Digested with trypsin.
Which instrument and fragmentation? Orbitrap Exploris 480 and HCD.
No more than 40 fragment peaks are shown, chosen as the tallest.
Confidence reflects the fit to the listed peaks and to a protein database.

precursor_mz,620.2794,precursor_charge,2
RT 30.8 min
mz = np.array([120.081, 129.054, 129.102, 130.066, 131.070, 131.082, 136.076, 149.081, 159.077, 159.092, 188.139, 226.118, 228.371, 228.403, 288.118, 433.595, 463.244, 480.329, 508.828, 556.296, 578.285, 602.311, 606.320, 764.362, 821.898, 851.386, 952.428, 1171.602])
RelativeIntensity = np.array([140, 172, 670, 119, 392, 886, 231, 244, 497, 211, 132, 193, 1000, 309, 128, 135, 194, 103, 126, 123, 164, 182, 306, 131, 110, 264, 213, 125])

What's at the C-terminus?
Threonine, written T.

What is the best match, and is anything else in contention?
SAETSWDTNKT
Assignment confidence: almost certain

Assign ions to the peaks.
463.24 (y4), 578.29 (y5 +D), 764.36 (y6 +W), 851.39 (y7 +S), 952.43 (y8 +T), 159.08 (b2 +SA), 288.12 (b3 +E), 131.08 (a2), 159.09 (immonium W)

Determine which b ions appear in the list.
b2 and b3.

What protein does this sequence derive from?
Keratin 10 (Krt10, A0A1B0GSR7, Mus musculus), residues 57 to 67.

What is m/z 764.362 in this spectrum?
Ion y6 is the peak at m/z 764.362: the last 6 residues (WDTNKT), charge 1+.

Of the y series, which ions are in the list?
y4, y5, y6, y7 and y8.